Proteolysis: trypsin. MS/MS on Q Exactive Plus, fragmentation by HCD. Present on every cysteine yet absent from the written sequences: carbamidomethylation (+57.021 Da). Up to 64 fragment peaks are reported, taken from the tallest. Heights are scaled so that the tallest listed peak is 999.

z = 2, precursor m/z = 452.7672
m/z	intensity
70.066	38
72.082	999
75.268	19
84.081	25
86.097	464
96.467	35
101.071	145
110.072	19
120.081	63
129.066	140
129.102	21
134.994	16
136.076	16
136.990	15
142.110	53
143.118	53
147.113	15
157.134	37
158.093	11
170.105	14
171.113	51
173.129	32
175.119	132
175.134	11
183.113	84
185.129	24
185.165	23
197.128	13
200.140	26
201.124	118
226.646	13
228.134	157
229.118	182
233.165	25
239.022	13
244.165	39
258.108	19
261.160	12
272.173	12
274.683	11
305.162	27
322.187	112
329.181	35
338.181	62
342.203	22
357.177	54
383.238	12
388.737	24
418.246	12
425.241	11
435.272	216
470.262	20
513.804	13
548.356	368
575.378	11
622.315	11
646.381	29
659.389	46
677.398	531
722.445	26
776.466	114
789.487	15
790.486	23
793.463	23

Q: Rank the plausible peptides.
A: {"GAVEILFR": "99%"}

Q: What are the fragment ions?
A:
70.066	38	?
72.082	999	Imm-V
75.268	19	?
84.081	25	?
86.097	464	Imm-L/I
96.467	35	?
101.071	145	a2
110.072	19	?
120.081	63	Imm-F
129.066	140	b2
129.102	21	?
134.994	16	?
136.076	16	?
136.990	15	?
142.110	53	?
143.118	53	int AV-28
147.113	15	?
157.134	37	?
158.093	11	y1-17
170.105	14	?
171.113	51	int AV
173.129	32	?
175.119	132	y1
175.134	11	?
183.113	84	?
185.129	24	?
185.165	23	?
197.128	13	?
200.140	26	a3
201.124	118	int VE-28
226.646	13	?
228.134	157	b3
229.118	182	int VE
233.165	25	int LF-28
239.022	13	?
244.165	39	?
258.108	19	?
261.160	12	int LF
272.173	12	?
274.683	11	y4^2
305.162	27	y2-17
322.187	112	y2
329.181	35	a4
338.181	62	?
342.203	22	int VEI
357.177	54	b4
383.238	12	?
388.737	24	y6^2
418.246	12	y3-17
425.241	11	?
435.272	216	y3
470.262	20	b5
513.804	13	?
548.356	368	y4
575.378	11	?
622.315	11	?
646.381	29	?
659.389	46	y5-18
677.398	531	y5
722.445	26	?
776.466	114	y6
789.487	15	?
790.486	23	?
793.463	23	?

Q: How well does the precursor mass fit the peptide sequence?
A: m/z calculated: 452.7662. Resulting error: +2.3 ppm.